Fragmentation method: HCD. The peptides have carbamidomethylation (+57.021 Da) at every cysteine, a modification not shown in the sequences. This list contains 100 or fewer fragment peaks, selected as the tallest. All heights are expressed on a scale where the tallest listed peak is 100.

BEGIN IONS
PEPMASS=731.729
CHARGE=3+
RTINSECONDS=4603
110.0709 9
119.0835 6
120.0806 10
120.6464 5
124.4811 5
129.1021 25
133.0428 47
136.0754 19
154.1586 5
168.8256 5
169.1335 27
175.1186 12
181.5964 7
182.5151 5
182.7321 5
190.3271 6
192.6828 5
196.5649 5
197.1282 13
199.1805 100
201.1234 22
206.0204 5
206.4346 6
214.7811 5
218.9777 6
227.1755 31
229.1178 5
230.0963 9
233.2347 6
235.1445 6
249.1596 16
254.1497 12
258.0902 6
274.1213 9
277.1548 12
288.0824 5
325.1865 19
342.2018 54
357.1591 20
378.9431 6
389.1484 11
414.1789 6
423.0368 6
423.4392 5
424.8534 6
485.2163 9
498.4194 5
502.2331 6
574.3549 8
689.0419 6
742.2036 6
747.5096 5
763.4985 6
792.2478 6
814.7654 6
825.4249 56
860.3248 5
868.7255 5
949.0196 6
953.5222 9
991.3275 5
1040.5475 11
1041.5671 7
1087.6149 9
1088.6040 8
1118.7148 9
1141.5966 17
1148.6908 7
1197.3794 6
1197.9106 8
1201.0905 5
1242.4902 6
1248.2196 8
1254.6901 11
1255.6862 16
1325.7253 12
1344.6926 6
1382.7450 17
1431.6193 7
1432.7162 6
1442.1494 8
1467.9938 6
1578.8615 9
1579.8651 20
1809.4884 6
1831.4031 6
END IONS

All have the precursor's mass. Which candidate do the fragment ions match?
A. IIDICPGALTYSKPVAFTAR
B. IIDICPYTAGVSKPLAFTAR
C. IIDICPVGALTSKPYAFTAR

The answer is IIDICPVGALTSKPYAFTAR, option C. Matches among the b and y ions: 6 for A, 5 for B and 11 for C.

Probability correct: 99%
Assignments: 120.08 immonium F, 133.04 immonium C(cam), 136.08 immonium Y, 175.12 y1+, 199.18 a2+, 227.18 b2+, 254.15 internal PVG, 325.19 internal PVGA, 342.20 b3+, 357.16 internal CPV, 389.15 internal DIC, 414.18 internal CPVG, 502.23 internal IDIC, 825.42 y7+, 953.52 y8+, 1040.55 y9+, 1141.60 y10+, 1254.69 y11+, 1255.69 y11+ isotope, 1325.73 y12+, 1382.75 y13+, 1578.86 y15+